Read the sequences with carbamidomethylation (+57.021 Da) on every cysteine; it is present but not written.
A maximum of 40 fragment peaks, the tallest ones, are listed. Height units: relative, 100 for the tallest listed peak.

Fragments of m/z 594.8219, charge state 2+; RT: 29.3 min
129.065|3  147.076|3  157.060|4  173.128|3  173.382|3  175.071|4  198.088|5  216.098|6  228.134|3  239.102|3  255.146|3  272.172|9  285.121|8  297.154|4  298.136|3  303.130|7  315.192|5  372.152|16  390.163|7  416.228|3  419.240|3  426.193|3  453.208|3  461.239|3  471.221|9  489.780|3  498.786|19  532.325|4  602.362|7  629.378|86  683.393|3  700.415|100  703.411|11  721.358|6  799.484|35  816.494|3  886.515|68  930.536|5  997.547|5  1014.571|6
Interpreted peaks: 700.415 [y6], 629.378 [y5], 886.515 [y8], 799.484 [y7], 498.786 [y9-H2O++], 372.152 [b4-H2O], 272.172 [y2], 471.221 [b5-H2O], 285.121 [b3-H2O], 303.130 [b3], 390.163 [b4], 216.098 [internal SQ], 1014.571 [y9], 198.088 [internal SQ-H2O], 315.192 [y5++], 997.547 [y9-NH3], 175.071 [b2], 157.060 [b2-H2O], 532.325 [y4], 255.146 [y2-NH3], 147.076 [a2], 683.393 [y6-NH3], 419.240 [y3]
Leading candidate: SSQSVAPLFPR
Chance of being right: 99%
Mods: none | Calculated monoisotopic mass: 1187.6299 Da | Backbone bonds with an ion: 8 of 10 | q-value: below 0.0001 | Source protein: Leucine-binding protein domain-containing protein (FEAC_09740, A0A0D8FYA6) | Location: 414-424 | Observed mass: 1187.629 Da

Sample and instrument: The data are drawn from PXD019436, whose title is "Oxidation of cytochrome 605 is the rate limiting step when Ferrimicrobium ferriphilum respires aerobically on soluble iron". Sample species: Ferrimicrobium acidiphilum DSM 19497. Sample conditions: strain: DSM 19497; material: cells. The peptides result from digestion with trypsin. Instrument = Orbitrap Fusion; fragmentation = HCD.